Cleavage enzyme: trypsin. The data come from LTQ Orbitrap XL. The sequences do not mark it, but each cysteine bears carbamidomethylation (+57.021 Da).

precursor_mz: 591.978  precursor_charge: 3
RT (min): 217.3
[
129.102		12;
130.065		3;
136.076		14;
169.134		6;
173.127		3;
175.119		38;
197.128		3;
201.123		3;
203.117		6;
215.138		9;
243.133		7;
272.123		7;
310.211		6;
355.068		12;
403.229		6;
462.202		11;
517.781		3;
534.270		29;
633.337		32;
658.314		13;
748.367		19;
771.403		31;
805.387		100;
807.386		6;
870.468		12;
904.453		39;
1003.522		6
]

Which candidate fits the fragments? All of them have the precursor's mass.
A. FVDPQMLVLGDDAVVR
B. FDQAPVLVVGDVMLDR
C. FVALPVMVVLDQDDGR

Candidate B: FDQAPVLVVGDVMLDR. Count of matched b and y ions: 1 for A, 12 for B and 2 for C.

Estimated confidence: firm
What each peak is:
175.119: y1
403.229: y3
534.270: y4
633.337: y5
748.367: y6
805.387: y7
904.453: y8
1003.522: y9
462.202: b4
658.314: b6
771.403: b7
870.468: b8
169.134: PV-CO internal
197.128: PV internal
272.123: VGD internal
310.211: PVL internal